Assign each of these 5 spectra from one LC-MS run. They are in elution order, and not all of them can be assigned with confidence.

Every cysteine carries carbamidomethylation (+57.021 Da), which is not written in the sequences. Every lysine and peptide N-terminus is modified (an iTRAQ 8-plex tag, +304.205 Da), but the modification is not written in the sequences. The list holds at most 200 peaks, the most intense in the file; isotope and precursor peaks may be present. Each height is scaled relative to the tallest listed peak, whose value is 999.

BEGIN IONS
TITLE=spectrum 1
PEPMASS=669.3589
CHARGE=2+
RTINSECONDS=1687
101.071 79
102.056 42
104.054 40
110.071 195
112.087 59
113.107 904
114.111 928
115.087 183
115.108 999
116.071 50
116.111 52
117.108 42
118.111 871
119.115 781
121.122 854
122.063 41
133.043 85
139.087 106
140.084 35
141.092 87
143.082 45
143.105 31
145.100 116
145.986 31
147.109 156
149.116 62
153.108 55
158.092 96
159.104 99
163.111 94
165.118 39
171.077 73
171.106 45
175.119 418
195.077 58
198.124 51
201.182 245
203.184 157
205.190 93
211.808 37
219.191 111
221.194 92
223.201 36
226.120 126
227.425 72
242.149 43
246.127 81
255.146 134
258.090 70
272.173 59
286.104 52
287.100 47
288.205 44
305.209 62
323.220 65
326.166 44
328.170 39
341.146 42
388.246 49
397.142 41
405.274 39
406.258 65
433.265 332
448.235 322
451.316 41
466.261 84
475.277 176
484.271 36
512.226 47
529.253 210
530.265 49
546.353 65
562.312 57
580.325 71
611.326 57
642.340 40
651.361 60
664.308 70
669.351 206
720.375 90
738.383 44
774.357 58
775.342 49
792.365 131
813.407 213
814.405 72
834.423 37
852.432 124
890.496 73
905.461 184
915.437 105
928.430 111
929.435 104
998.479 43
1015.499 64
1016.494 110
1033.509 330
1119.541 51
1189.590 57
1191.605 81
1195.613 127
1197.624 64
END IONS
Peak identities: Q immonium = 101.07 | R-NH3 immonium = 112.09 | reporter ion = 113.11 | reporter ion = 114.11 | reporter ion = 115.11 | reporter ion = 116.11 | reporter ion = 117.11 | reporter ion = 118.11 | reporter ion = 119.12 | reporter ion = 121.12 | C(cam) immonium = 133.04 | y1-NH3 = 158.09 | y1 = 175.12 | y2 = 288.21 | a1 = 405.27 | b1 = 433.27 | y3 = 448.24 | b2 = 546.35 | y5 = 664.31 | y6-H2O = 774.36 | y6-NH3 = 775.34 | y6 = 792.37 | b5 = 890.50 | y7 = 905.46 | b6-NH3 = 1033.51
Peptide candidates:
#1 QLQTDCIR, favoured
Precursor neutral mass: 1336.703 Da
Likely also present: TSSASNPQDGGGLPCPR, 3+, precursor 668.99. Ions: y2 = 272.17 | y4 = 529.25 | b3 = 580.33 | y5 = 642.34 | b4 = 651.36 | y8 = 813.41 | b6 = 852.43 | y9 = 928.43

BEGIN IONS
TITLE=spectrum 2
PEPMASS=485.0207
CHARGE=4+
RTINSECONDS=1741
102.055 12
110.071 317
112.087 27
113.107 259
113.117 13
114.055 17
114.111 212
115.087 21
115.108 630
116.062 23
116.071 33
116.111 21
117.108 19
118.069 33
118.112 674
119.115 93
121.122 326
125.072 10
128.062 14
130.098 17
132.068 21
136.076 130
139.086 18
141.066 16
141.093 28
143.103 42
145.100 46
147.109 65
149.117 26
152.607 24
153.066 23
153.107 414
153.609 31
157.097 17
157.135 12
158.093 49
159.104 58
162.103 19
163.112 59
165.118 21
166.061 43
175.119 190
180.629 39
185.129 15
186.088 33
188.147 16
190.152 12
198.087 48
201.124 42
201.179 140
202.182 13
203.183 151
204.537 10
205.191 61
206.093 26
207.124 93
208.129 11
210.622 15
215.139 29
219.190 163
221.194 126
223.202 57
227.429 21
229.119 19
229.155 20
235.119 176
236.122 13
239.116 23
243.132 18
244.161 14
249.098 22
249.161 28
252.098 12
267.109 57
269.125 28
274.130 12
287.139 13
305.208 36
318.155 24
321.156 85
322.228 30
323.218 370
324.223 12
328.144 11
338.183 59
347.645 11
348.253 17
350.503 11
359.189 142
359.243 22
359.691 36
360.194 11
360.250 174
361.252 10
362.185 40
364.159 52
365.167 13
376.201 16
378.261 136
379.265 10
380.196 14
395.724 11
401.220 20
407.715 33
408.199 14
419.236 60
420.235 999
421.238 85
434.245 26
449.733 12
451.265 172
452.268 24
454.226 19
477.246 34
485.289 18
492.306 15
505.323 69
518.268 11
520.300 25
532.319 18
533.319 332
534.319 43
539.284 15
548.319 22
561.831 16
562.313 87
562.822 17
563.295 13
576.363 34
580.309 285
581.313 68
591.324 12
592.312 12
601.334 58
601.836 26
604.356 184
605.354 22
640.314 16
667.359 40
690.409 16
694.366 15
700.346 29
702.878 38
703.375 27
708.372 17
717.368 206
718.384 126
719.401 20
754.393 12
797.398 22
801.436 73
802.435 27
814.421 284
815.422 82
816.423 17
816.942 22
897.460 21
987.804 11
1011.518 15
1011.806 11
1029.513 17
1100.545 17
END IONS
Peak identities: -
Peptide candidates: unidentified
Precursor neutral mass: 1936.054 Da

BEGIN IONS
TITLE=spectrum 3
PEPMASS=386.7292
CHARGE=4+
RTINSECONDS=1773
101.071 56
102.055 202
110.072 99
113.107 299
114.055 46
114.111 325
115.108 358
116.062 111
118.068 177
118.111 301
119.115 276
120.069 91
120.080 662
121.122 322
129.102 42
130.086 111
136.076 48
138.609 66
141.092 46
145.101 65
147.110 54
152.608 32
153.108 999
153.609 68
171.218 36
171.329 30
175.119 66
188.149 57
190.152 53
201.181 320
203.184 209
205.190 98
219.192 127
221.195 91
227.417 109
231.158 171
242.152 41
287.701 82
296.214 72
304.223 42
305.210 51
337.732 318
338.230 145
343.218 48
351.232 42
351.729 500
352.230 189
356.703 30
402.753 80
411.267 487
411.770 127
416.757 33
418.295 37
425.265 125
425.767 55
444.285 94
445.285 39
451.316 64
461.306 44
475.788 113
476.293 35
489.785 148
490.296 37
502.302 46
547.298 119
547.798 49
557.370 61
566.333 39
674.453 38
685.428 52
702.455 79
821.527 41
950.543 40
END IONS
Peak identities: Q immonium = 101.07 | E immonium = 102.06 | reporter ion = 113.11 | reporter ion = 114.11 | reporter ion = 115.11 | reporter ion = 118.11 | reporter ion = 119.12 | reporter ion = 121.12 | b1++ = 231.16 | b2++ = 287.70 | intact tag = 305.21 | b3-NH3++ = 343.22 | b3++ = 351.73 | b3++ iso1 = 352.23 | b4-NH3++ = 416.76 | b4++ = 425.27 | b4++ iso1 = 425.77 | y1 = 451.32 | b1 = 461.31 | b5++ = 489.79 | b6++ = 547.30 | b6++ iso1 = 547.80 | b2-NH3 = 557.37 | y2 = 566.33 | a3 = 674.45 | b3-NH3 = 685.43 | b3 = 702.46
Peptide candidates:
#1 RLQFEDK, probable
Backbone bonds with an ion: 6 of 6
Precursor neutral mass: 1542.888 Da

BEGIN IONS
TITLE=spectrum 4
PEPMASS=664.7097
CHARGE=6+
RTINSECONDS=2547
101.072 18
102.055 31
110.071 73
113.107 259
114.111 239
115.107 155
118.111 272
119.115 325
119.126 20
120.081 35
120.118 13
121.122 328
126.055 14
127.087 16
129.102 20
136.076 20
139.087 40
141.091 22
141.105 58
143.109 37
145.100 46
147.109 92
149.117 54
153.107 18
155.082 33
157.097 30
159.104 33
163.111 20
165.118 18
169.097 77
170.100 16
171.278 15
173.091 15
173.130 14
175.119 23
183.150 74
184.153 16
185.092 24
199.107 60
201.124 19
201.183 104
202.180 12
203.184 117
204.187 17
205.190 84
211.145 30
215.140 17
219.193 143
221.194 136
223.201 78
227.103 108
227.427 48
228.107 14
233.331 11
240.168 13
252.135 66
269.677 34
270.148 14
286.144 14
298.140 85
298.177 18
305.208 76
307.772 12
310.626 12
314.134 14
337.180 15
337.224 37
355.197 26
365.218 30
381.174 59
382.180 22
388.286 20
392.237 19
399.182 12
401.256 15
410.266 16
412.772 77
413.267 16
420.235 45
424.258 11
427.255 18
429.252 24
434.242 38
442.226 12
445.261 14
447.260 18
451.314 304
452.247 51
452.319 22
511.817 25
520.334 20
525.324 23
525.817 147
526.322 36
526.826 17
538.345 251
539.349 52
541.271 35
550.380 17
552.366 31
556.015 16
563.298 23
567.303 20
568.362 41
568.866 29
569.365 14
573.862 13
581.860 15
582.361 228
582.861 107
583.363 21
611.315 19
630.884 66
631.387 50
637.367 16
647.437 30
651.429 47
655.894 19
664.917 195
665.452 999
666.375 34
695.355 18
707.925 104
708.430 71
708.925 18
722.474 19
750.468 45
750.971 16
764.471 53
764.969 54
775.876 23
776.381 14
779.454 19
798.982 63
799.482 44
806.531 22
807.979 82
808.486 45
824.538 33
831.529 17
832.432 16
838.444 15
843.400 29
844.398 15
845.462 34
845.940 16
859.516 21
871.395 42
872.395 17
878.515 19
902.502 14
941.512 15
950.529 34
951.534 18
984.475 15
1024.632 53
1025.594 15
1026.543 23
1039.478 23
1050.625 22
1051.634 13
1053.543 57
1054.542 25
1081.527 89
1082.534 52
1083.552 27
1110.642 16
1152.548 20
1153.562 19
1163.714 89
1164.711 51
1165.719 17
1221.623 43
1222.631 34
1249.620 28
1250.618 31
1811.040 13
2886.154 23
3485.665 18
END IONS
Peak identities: E immonium = 102.06 | reporter ion = 113.11 | reporter ion = 114.11 | reporter ion = 115.11 | reporter ion = 118.11 | reporter ion = 119.12 | reporter ion = 120.12 | reporter ion = 121.12 | y2++ = 269.68 | intact tag = 305.21 | internal-SPE = 314.13 | internal-PGLS = 355.20 | internal-LPPG = 365.22 | b1 = 392.24 | internal-PEAT = 399.18 | y5-H2O++ = 401.26 | y5++ = 410.27 | b2++ = 412.77 | y1 = 451.31 | internal-PPGLS = 452.25 | y1 iso1 = 452.32 | y2-H2O = 520.33 | b4++ = 525.82 | b4++ iso1 = 526.32 | b4++ iso2 = 526.83 | y2 = 538.35 | y2 iso1 = 539.35 | b5++ = 582.36 | b5++ iso1 = 582.86 | b5++ iso2 = 583.36 | b6++ = 630.88 | b6++ iso1 = 631.39 | y3 = 651.43 | b8++ = 707.93 | b8++ iso1 = 708.43 | b8++ iso2 = 708.93 | y4 = 722.47 | b9++ = 764.47 | b9++ iso1 = 764.97 | b10-H2O++ = 798.98 | b10-H2O++ iso1 = 799.48 | b2-H2O = 806.53 | b10++ = 807.98 | b10++ iso1 = 808.49 | b2 = 824.54 | y14++ = 845.46 | y16-H2O++ = 941.51 | y16++ = 950.53 | b4 = 1050.63 | b4 iso1 = 1051.63 | b5 = 1163.71 | b5 iso1 = 1164.71 | b5 iso2 = 1165.72
Peptide candidates:
#1 SKPELPPGLSPEATAPISASRPEGGEPALSK, probable
Backbone bonds with an ion: 15 of 30
Precursor neutral mass: 3982.215 Da

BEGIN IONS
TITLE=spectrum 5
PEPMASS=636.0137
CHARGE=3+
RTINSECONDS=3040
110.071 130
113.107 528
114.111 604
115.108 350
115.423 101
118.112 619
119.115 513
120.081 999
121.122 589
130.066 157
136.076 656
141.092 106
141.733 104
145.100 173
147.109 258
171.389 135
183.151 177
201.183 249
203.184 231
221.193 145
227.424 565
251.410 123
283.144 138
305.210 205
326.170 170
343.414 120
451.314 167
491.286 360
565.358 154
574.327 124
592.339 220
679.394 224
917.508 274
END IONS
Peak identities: reporter ion = 113.11 | reporter ion = 114.11 | reporter ion = 115.11 | reporter ion = 118.11 | reporter ion = 119.12 | reporter ion = 121.12 | Y immonium = 136.08 | intact tag = 305.21 | internal-PID = 326.17 | y1 = 451.31 | b1 = 491.29 | y2 = 565.36 | b2-H2O = 574.33 | b2 = 592.34 | y3 = 679.39 | b5 = 917.51
Peptide candidates:
#1 WTPIDYFNNK, probable
Backbone bonds with an ion: 6 of 9
Precursor neutral mass: 1905.019 Da

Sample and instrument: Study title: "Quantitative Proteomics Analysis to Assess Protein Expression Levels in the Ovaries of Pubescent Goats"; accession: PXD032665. The sample comes from Capra hircus. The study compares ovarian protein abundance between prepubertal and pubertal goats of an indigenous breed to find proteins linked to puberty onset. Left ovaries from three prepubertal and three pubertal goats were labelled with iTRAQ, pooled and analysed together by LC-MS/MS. Proteolytic enzyme: trypsin. Spectrometer: Q Exactive HF.